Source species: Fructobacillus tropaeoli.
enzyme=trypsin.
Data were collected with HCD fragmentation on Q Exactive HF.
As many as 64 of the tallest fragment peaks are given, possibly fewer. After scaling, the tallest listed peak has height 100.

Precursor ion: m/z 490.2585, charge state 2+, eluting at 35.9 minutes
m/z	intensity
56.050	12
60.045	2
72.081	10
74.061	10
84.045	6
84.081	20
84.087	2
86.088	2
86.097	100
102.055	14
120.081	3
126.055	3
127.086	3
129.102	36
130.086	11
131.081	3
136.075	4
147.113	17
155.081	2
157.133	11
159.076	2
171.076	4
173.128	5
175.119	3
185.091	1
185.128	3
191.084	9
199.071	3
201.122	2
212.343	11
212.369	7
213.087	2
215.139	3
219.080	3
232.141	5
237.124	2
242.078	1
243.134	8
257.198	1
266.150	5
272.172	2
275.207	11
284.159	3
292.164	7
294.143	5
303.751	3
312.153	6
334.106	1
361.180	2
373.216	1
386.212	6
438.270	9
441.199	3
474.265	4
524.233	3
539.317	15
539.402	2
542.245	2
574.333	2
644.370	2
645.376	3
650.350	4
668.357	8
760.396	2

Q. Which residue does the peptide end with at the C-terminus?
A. Lysine, written K.

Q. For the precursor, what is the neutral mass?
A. It is 978.502 Da, since (m/z − 1.00728) × 2 gives that value.

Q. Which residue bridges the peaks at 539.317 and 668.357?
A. Between the peaks lies a gap of 129.040, matching glutamate (E), for which the residue mass is 129.043.

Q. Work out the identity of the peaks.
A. 147.113 -> y(1), 275.207 -> y(2), 438.270 -> y(3), 539.317 -> y(4), 668.357 -> y(5), 199.071 -> b(2), 312.153 -> b(3), 441.199 -> b(4), 542.245 -> b(5), 129.102 -> y(1)-H2O, 130.086 -> y(1)-NH3, 257.198 -> y(2)-H2O, 650.350 -> y(5)-H2O, 294.143 -> b(3)-H2O, 524.233 -> b(5)-H2O, 84.045 -> a(1), 171.076 -> a(2), 284.159 -> a(3), 173.128 -> int. SL-CO, 201.122 -> int. SL, 215.139 -> int. LE-CO, 243.134 -> int. LE, 292.164 -> int. YK, 60.045 -> Imm-S, 74.061 -> Imm-T, 84.081 -> Imm-K-NH3, 86.097 -> Imm-L/I, 102.055 -> Imm-E, 136.075 -> Imm-Y

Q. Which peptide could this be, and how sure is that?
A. [-17.0265]-QSLETYKK, confident, 99%